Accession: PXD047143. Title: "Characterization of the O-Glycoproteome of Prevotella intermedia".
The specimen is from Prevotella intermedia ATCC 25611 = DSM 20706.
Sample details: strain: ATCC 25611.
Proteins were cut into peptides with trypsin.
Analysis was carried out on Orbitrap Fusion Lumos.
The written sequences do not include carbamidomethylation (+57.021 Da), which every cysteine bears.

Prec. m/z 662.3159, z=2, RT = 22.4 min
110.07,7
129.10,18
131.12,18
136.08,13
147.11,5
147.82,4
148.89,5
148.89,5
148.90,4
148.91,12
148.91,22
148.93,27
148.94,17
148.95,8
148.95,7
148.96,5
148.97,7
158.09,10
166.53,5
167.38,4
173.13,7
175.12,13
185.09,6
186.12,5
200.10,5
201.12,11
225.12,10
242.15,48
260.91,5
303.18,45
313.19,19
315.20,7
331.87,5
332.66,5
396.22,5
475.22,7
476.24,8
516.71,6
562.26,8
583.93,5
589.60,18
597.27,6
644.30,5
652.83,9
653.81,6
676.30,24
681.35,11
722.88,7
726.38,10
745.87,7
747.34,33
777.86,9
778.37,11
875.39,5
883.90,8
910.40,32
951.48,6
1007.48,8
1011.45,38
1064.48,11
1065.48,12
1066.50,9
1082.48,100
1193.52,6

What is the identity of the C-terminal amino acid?
Arginine, R.

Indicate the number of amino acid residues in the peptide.
The peptide is 12 residues long.

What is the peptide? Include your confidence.
IQATYANSGDQR
Assignment confidence: 0.99
Close rivals: none

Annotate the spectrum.
  136.08 Imm-Y
  158.09 y(1)-NH3
  175.12 y(1)
  200.10 int QA
  225.12 b(2)-NH3
  242.15 b(2)
  303.18 y(2)
  313.19 b(3)
  396.22 b(4)-H2O
  475.22 y(4)
  562.26 y(5)
  653.81 prec-NH3++
  676.30 y(6)
  747.34 y(7)
  910.40 y(8)
  1011.45 y(9)
  1064.48 y(10)-H2O
  1065.48 y(10)-H2O iso1
  1082.48 y(10)
  1193.52 y(11)-NH3

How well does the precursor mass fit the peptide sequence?
We calculate m/z 662.3180, so the error is -3.2 ppm.

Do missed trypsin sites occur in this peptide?
No site was missed.

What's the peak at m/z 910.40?
You are looking at y(8) at m/z 910.40, which corresponds to the last 8 residues (YANSGDQR), charge 1+.

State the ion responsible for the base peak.
mz=1082.48; ion=y(10); description=the last 10 residues (ATYANSGDQR), charge 1+